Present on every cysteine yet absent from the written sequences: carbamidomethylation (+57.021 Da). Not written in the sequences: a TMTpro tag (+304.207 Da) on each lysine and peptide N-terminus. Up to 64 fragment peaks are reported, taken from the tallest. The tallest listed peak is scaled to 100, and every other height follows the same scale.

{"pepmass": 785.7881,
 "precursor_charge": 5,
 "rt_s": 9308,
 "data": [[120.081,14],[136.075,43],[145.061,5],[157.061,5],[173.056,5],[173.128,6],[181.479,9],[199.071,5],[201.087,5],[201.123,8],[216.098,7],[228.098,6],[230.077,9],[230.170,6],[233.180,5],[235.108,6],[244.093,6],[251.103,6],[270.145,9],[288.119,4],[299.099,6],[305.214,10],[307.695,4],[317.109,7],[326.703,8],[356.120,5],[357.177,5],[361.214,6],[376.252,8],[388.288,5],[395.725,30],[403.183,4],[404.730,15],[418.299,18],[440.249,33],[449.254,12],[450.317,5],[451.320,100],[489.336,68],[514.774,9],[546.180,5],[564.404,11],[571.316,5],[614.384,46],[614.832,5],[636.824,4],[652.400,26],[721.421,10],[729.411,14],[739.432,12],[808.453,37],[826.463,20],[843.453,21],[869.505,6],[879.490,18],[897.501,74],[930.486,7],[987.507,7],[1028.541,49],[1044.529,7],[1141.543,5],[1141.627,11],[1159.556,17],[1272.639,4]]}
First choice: LAYSSAMLSSAESSLDFSQSSSLLNGGSGGDYK
Match confidence: highly likely
Mods: only the fixed ones
Molecular formula: C156[13C]14H268N38[15N]4O61S
Precursor mass error: -4.9 ppm
Intensity explained: 74%
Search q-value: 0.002
Source protein: Neurofilament medium polypeptide (Nefm, P08553)
Precursor neutral mass: 3923.904 Da
Residues the ladder does not order: S9-N25
Peak assignments: imm(F) at 120.081, imm(Y) at 136.075, int(GS) at 145.061, int(GD) at 173.056, int(LS-28) at 173.128, int(AE) at 201.087, int(LS) at 201.123, int(SQ) at 216.098, int(GGD) at 230.077, int(AY) at 235.108, int(YS) at 251.103, int(SAE) at 288.119, intact tag at 305.214, y2^2+ at 307.695, int(SGGD) at 317.109, int(SSLD) at 403.183, b1 at 418.299, y1 at 451.320, b2 at 489.336, y2 at 614.384, b3 at 652.400, b4-18 at 721.421, y3 at 729.411, b4 at 739.432, b5-18 at 808.453, b5 at 826.463, y5 at 843.453, a6 at 869.505, b6-18 at 879.490, b6 at 897.501, y6 at 930.486, y7 at 987.507, b7 at 1028.541, y8 at 1044.529, y9-17 at 1141.543, b8 at 1141.627

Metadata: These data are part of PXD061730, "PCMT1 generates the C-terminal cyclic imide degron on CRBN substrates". Species listed for the study: Homo sapiens and Mus musculus. Urea lysis, reduction and alkylation, methanol-chloroform precipitation, Lys-C/trypsin digestion, TMTpro 16-plex labelling, high-pH reverse-phase fractionation into 20 pooled fractions, LC-MS/MS on an Orbitrap Eclipse. The sample: run type: fraction series; material: hippocampus; tmt channels: wild type and Crbn knockout mice (4 each); fraction: 14. Enzyme used for proteolysis: trypsin. Spectra were recorded on Orbitrap Eclipse using HCD fragmentation.